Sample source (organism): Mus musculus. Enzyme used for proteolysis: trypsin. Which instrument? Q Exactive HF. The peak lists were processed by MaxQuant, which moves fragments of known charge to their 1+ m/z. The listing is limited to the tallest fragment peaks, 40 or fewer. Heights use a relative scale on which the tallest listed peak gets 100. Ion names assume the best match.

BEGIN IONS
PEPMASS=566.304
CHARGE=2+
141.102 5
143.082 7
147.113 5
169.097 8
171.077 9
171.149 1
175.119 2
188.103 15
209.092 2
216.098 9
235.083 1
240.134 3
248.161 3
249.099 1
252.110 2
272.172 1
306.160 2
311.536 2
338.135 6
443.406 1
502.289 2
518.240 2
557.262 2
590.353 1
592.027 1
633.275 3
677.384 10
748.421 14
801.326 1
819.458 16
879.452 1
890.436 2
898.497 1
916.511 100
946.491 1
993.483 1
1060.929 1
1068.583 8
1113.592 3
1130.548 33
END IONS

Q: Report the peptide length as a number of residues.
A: Peptide length = 11 residues.

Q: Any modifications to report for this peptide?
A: Modifications to report: none.

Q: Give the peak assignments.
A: 147.11 -> y1 +K | 590.35 -> y5 | 677.38 -> y6 +S | 748.42 -> y7 +A | 819.46 -> y8 +A | 916.51 -> y9 +P | 216.10 -> b2 +NT | 898.50 -> y9-H2O | 188.10 -> a2 | 141.10 -> int(PA-CO) | 143.08 -> int(AA) | 169.10 -> int(PA) | 240.13 -> int(PAA)

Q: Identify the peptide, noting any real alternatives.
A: NTPAASTTQLK
Confidence: secure